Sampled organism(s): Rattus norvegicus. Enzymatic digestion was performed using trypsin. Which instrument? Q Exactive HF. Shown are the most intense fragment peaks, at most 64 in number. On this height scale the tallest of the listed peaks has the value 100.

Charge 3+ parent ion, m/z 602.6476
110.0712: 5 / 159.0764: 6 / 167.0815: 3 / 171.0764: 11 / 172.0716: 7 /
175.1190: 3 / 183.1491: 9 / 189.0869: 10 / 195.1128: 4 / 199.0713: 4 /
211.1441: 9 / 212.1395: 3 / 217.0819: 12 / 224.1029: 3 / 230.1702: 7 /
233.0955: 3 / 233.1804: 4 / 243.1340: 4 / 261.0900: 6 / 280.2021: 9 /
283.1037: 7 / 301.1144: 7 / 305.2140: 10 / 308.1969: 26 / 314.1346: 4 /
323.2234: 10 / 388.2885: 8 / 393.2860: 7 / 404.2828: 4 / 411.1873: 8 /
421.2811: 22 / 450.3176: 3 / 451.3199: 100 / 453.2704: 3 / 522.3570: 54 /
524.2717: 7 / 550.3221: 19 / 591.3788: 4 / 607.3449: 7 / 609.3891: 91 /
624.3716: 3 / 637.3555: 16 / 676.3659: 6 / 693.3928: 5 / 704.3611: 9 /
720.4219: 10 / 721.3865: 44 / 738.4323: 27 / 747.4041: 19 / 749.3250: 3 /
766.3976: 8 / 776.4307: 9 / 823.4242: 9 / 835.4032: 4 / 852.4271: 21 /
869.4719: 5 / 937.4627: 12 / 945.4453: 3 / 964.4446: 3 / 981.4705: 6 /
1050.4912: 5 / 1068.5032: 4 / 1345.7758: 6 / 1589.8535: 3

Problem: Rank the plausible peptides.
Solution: TDPPIIEGNMESAK(+304.21) (very strong)

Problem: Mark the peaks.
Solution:
451.3199: y1
609.3891: y3
522.3570: y2
738.4323: y4
308.1969: internal PPI
421.2811: internal PPII
550.3221: internal PPIIE
637.3555: b6
937.4627: b9
217.0819: b2
189.0869: a2
305.2140: tag ion
720.4219: y4-H2O
183.1491: internal PI-CO
823.4242: b8
211.1441: internal PI
411.1873: b4
766.3976: b7
301.1144: internal EGN
607.3449: internal PPIIEG
172.0716: internal GN
524.2717: b5
283.1037: internal EGN-H2O
261.0900: internal ME
159.0764: internal SA
1050.4912: b10-H2O
869.4719: y5
591.3788: y3-H2O
1068.5032: b10
314.1346: b3
195.1128: internal PP
243.1340: internal IE
199.0713: b2-H2O
233.0955: internal ME-CO
1589.8535: y12
453.2704: internal PIIE

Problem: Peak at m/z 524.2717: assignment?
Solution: m/z 524.2717: b5, the first 5 residues (TDPPI), charge 1+.

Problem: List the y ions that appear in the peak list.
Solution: y1, y2, y3, y4, y5 and y12.